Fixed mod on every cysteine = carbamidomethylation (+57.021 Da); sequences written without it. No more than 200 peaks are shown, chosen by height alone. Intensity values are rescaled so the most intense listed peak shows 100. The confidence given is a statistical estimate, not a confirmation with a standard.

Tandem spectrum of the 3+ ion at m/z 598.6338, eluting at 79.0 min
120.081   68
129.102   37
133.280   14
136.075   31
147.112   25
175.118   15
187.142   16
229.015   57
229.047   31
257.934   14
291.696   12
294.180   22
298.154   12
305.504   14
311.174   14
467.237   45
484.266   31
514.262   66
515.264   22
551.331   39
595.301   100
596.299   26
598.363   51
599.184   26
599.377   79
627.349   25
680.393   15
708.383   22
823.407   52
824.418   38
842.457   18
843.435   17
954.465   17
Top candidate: RYFQLDENTIGYFK
Estimated probability: 0.99
Chemical formula: C84H120N20O24 | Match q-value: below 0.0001 | From protein: Pleckstrin homology domain-containing family A member 1 (PLEKHA1, Q9HB21) | Residues: 211-224 | Observed mass: 1792.880 Da
Matched peaks:
ion	m/z
Imm-F	120.081
y1-H2O	129.102
Imm-Y	136.075
y1	147.112
y2	294.180
b4²⁺	298.154
b3	467.237
y4	514.262
y4 M+1	515.264
b4	595.301
b4 M+1	596.299
y5	627.349
b5	708.383
b6	823.407
y7	842.457
y8-NH3	954.465

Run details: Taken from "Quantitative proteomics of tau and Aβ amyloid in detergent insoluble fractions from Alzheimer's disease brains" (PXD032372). Sample organism: Homo sapiens. Experimental condition: material: frontal cortex; clinical group: Alzheimer's disease. The peptides result from digestion with trypsin. Precursors were fragmented using HCD; instrument: Orbitrap Eclipse.